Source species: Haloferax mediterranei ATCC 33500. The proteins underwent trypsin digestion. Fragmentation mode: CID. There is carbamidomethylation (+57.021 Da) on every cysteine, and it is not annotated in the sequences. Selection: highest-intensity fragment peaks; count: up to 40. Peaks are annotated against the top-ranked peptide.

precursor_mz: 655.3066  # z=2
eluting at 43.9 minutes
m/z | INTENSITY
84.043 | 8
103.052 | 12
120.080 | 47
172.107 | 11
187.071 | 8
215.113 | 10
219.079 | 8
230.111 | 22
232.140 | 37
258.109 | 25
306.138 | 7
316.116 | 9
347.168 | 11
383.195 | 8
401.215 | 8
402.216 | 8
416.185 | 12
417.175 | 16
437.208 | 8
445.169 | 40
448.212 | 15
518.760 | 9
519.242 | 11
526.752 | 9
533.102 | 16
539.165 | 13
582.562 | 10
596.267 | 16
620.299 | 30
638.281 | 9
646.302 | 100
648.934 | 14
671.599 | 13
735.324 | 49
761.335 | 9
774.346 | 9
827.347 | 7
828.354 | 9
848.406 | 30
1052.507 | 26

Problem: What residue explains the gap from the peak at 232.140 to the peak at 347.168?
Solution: Between the peaks lies a gap of 115.028, matching aspartate (D), for which the residue mass is 115.027.

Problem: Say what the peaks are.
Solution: [(84.043, "immonium E-H2O"), (120.080, "immonium F"), (187.071, "internal EG"), (215.113, "y2-NH3"), (230.111, "a2"), (232.140, "y2"), (258.109, "b2"), (347.168, "y3"), (445.169, "b4-NH3"), (448.212, "y4"), (519.242, "y5"), (526.752, "y10++"), (620.299, "y6"), (646.302, "p-H2O++"), (735.324, "y7"), (774.346, "b7-NH3"), (848.406, "y8"), (1052.507, "y10")]

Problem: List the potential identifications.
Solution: QEGFLDTATDGR
Estimated confidence: almost certain

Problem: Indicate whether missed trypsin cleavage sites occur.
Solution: It has none.

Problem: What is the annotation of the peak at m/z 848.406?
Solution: The peak at m/z 848.406 comes from y8, that is, the last 8 residues (LDTATDGR), charge 1+.